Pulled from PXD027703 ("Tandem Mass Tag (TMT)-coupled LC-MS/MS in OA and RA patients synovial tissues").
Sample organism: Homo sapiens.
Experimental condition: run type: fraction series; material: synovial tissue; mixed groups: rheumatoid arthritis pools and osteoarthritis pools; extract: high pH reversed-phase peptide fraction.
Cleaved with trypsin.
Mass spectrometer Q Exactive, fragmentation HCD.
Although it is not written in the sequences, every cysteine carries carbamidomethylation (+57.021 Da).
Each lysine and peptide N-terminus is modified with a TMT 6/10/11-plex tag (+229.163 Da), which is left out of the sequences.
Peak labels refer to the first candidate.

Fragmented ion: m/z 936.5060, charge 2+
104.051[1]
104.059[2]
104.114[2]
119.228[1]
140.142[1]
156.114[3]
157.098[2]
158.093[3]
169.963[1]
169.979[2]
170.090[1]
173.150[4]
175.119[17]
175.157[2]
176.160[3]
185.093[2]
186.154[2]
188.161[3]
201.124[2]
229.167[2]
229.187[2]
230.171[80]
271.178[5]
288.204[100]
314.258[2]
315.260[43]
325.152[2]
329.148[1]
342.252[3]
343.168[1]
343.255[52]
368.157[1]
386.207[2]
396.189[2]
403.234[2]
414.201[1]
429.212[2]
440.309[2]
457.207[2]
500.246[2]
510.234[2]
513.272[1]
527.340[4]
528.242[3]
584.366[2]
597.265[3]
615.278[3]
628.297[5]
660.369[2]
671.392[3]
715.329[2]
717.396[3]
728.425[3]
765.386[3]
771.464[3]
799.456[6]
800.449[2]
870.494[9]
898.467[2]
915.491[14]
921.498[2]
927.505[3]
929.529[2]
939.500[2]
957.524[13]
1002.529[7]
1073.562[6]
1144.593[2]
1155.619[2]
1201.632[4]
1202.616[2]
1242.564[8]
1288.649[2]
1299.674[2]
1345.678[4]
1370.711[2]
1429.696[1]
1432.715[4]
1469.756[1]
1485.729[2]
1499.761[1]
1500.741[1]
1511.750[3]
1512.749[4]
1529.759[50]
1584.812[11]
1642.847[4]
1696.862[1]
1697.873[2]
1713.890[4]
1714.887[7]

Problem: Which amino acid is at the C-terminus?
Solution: R, that is, arginine.

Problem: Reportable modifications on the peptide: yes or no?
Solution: Nope.

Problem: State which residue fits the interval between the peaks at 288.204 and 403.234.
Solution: Taking the difference yields 115.030, in agreement with aspartate (D), residue mass 115.027.

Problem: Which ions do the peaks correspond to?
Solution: int PS-CO (157.098) | y1-NH3 (158.093) | y1 (175.119) | int PS (185.093) | intact tag (230.171) | y2-NH3 (271.178) | y2 (288.204) | a1 (315.260) | int PSGS (329.148) | b1 (343.255) | y3-NH3 (386.207) | y3 (403.234) | int PTGSA (414.201) | b2 (440.309) | int PSGSGA (457.207) | int PTGSAV (513.272) | b3 (527.340) | b4 (584.366) | y6 (660.369) | b5 (671.392) | y7 (717.396) | b6 (728.425) | y17^2+ (765.386) | b7 (799.456) | b8 (870.494) | y9-NH3 (898.467) | y9 (915.491) | precursor-H2O^2+ (927.505) | a9 (929.529) | b9-H2O (939.500) | b9 (957.524) | y10 (1002.529) | y11 (1073.562) | y12 (1144.593) | b11 (1155.619) | y13 (1201.632) | y14 (1288.649) | b13 (1299.674) | y15 (1345.678) | b14 (1370.711) | y16 (1432.715) | b15 (1469.756) | y17-H2O (1511.750) | y17-NH3 (1512.749) | y17 (1529.759) | b16 (1584.812) | b17 (1697.873)

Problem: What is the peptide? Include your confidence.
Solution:
1) LPSGSGAASPTGSAVDIR (prob. 99%)

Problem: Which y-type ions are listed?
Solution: y1, y2, y3, y6, y7, y9, y10, y11, y12, y13, y14, y15, y16 and y17.

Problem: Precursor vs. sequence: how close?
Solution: Taking 936.5048 as the calculated m/z, the error equals +1.2 ppm.

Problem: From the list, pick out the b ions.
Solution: b1, b2, b3, b4, b5, b6, b7, b8, b9, b11, b13, b14, b15, b16 and b17.